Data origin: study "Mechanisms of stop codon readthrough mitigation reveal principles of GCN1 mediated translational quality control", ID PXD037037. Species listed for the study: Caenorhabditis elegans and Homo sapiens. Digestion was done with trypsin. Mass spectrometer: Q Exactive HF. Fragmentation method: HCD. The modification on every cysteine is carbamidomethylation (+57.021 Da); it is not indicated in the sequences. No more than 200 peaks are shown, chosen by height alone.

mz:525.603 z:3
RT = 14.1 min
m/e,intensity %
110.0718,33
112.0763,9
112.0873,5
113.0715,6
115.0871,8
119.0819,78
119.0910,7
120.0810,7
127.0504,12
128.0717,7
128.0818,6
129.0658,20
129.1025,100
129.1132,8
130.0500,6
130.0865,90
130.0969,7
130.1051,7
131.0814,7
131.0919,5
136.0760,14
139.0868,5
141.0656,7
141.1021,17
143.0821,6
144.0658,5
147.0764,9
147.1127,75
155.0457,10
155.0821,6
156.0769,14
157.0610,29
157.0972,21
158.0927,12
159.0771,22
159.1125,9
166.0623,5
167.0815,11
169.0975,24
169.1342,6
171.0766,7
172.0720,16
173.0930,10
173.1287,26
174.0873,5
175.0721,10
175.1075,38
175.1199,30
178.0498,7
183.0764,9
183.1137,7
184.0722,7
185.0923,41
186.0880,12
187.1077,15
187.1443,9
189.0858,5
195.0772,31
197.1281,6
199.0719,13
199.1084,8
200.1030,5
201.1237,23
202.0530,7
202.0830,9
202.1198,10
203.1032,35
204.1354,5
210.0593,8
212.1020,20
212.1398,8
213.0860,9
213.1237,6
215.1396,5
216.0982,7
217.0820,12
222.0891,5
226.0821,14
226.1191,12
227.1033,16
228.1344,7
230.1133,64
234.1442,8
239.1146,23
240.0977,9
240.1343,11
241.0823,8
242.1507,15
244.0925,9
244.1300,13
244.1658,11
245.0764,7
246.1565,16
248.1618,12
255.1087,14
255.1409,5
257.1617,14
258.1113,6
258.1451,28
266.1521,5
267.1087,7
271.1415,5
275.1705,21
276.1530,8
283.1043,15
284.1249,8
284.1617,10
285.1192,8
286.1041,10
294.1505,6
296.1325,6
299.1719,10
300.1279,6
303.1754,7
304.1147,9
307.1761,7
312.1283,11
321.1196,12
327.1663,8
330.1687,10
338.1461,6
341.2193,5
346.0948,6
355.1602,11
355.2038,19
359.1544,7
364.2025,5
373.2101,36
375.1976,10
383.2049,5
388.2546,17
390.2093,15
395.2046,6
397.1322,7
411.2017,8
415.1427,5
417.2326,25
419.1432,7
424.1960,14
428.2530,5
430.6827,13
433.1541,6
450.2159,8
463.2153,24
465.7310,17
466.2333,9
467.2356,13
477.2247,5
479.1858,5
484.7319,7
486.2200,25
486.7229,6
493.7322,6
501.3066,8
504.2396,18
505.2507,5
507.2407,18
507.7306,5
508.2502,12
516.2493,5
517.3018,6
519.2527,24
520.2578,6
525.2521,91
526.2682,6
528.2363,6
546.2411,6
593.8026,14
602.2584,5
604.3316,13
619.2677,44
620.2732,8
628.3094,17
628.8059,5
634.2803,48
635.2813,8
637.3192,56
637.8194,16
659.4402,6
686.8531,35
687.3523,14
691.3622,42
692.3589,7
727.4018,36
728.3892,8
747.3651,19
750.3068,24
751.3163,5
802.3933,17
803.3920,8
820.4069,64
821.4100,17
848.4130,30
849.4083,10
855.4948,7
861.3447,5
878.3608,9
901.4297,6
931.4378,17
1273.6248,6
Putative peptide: TTVSSEDKPEKPEK
How sure: probable, 90%
Mods: none; Molecular formula: C66H111N17O27; Calculated monoisotopic mass: 1573.7835 Da; Backbone bonds with an ion: 9 of 13; From protein: Uncharacterized protein (CELE_Y38H6C.15, Q9XX46); Position in protein: 102-115; Protein's organism: Caenorhabditis elegans; Precursor neutral mass: 1573.787 Da; Residues whose order the peaks leave open: S5-D7, P9-E10
Assignments: y1-H2O 129.1025 | y1-NH3 130.0865 | y1 147.1127 | a2 175.1075 | b2-H2O 185.0923 | y3++ 187.1077 | b2 203.1032 | y4-H2O++ 242.1507 | y2-H2O 258.1451 | y2 276.1530 | b3-H2O 284.1617 | SSE-H2O internal 286.1041 | SSE internal 304.1147 | y3-H2O 355.2038 | y6++ 364.2025 | y3 373.2101 | SSED internal 419.1432 | y7++ 428.2530 | y4 501.3066 | y10++ 593.8026 | y11-H2O++ 628.3094 | y11-H2O++ isotope 628.8059 | y11++ 637.3192 | y11++ isotope 637.8194 | y12++ 686.8531 | y12++ isotope 687.3523 | y6 727.4018 | b8 848.4130 | y7 855.4948 | y11 1273.6248
Apparently also in the isolation window: TQESSELQK (2+), giving b2 230.1133 | y2 275.1705 | b3 359.1544 | y3 388.2546 | y4 517.3018 | y5 604.3316 | y6 691.3622 | y7 820.4069